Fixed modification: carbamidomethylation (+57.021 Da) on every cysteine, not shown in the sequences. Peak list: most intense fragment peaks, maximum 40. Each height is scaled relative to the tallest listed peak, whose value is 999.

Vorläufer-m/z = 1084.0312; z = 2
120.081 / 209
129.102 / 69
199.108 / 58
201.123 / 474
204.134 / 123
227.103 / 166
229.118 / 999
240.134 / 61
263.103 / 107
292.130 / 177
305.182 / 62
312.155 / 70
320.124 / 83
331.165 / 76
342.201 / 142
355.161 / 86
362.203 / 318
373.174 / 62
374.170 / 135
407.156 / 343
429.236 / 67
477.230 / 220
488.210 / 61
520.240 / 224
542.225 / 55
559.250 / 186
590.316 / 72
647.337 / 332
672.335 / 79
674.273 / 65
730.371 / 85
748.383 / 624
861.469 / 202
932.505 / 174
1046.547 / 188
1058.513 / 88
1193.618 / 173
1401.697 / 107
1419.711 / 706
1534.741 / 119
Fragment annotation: {"204.134": "y2 +GK", "305.182": "y3 +T", "362.203": "y4 +G", "477.230": "y5 +N(deam)", "590.316": "y6 +L", "647.337": "y7 +G", "748.383": "y8 +T", "861.469": "y9 +I", "932.505": "y10 +A", "1046.547": "y11 +N", "1193.618": "y12 +F", "1419.711": "y14 +PE", "1534.741": "y15 +D", "229.118": "b2 +VE", "342.201": "b3 +I", "429.236": "b4 +S", "129.102": "y1-H2O", "730.371": "y8-H2O", "201.123": "a2", "199.108": "PE-CO internal", "227.103": "PE internal", "263.103": "FD internal", "292.130": "SGF internal", "320.124": "GFD internal", "374.170": "PEF internal", "407.156": "SGFD internal", "559.250": "PEFNA internal", "672.335": "PEFNAI internal", "120.081": "imm F"}
Peptide: VEISGFDPEFNAITGLN(deam)GTGK (confidence 0.99)
Mods: deamidation on N17 | Molecular formula: C96H147N23O34 | Precursor mass error: -0.1 ppm | Protein: Structural maintenance of chromosomes protein (LOC118275639, A0A9R0DDT6) | Species: Spodoptera frugiperda | Order taken from the database: V1-E2, G5-F6, P8-E9, G20-K21

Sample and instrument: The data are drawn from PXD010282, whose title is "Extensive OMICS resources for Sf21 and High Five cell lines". Organisms in this study: Spodoptera frugiperda and Trichoplusia ni. Experimental condition: strain: Sf21; material: cells; extract: tryptic peptides, high pH reversed-phase prefractionated; method: MaxQuant Andromeda peak list, HCD FTMS. Proteolysis: trypsin. Fragments with a clear isotope pattern were recalculated as singly charged ions.